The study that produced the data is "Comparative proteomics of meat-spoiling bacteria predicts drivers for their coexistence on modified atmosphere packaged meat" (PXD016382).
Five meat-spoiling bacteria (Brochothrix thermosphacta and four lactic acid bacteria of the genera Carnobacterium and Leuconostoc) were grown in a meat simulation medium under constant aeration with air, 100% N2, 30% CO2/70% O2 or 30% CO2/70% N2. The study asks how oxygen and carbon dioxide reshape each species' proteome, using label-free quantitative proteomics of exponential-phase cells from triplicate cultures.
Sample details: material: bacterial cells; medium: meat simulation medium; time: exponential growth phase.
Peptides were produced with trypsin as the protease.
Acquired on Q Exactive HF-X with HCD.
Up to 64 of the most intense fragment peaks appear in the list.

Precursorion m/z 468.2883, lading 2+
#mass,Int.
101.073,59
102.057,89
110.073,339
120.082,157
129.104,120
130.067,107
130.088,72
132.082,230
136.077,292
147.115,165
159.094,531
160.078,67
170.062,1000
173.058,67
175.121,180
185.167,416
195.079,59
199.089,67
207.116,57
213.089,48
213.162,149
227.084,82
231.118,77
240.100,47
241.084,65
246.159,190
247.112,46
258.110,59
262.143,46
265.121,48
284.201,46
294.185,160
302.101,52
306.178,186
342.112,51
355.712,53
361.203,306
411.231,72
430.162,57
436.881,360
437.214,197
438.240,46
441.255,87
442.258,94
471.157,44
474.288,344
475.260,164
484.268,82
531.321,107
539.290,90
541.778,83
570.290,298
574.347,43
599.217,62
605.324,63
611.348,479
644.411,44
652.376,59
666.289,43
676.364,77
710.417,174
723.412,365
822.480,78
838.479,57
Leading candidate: IVALTGSFK
P(correct): 0.99
Other candidates: n/a
Chemical formula: C44H74N10O12 | Theoretical neutral mass: 934.5488 Da | Precursor mass error: +14.2 ppm | Intensity explained: 20% | Cleavages seen: 7 of 8 | Precursor neutral mass: 934.562 Da
Peak annotations: 120.082: F immonium | 129.104: y1-H2O | 130.088: y1-NH3 | 147.115: y1 | 185.167: a2 | 213.162: b2 | 284.201: b3 | 294.185: y2 | 438.240: y4 | 539.290: y5 | 652.376: y6 | 723.412: y7 | 822.480: y8